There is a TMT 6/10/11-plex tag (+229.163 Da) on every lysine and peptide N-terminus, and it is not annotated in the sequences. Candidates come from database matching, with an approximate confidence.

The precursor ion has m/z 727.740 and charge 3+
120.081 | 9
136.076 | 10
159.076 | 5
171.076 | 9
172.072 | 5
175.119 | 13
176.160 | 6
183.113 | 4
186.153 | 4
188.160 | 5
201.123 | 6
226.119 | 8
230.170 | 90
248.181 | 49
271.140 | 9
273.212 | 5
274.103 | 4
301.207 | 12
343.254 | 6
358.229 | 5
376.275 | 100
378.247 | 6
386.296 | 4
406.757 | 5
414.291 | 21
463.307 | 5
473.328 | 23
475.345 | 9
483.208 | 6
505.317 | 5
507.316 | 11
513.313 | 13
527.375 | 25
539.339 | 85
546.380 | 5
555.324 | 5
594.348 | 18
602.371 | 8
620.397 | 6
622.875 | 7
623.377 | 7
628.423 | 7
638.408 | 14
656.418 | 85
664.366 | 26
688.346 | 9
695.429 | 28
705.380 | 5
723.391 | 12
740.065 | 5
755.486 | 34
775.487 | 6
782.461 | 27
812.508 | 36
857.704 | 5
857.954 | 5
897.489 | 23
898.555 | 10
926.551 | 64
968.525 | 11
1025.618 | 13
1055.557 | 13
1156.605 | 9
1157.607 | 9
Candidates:
1) AILEVGNVTSADSGVYK | 90%
Modifications: only the fixed ones | Chemical formula: C91[13C]8H163N21[15N]2O31 | Intensity explained: 71% | Backbone bonds with an ion: 16 of 16 | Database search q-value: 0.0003 | From protein: Stretchin-Mlck, isoform R (Strn-Mlck, A1ZA73) | Residues: 769-785 | Observed mass: 2180.198 Da | Order not fixed by the main ion series: none
Assigned peaks: 376.275: y1 | 539.339: y2 | 638.408: y3 | 695.429: y4 | 782.461: y5 | 897.489: y6 | 968.525: y7 | 1055.557: y8 | 1156.605: y9 | 301.207: b1 | 414.291: b2 | 527.375: b3 | 656.418: b4 | 755.486: b5 | 812.508: b6 | 926.551: b7 | 1025.618: b8 | 620.397: y3-H2O | 273.212: a1 | 386.296: a2 | 628.423: a4 | 898.555: a7 | 159.076: internal SA | 172.072: internal GN | 183.113: internal VT-H2O | 201.123: internal VT | 271.140: internal VGN | 274.103: internal SAD | 136.076: Y immonium | 230.170: tag ion | 1157.607: y9 iso1

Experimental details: Organism(s): Drosophila melanogaster. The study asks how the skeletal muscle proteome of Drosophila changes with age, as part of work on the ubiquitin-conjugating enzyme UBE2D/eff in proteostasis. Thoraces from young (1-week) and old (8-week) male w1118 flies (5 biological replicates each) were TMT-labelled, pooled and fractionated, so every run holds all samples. The sample: run type: fraction series; strain: w1118; material: thorax (skeletal muscle), male; mixed conditions: age 1 week and 8 weeks; fraction: 13. Proteins were cut into peptides with trypsin. The mass spectrometer used was Orbitrap Fusion, with HCD as the fragmentation method.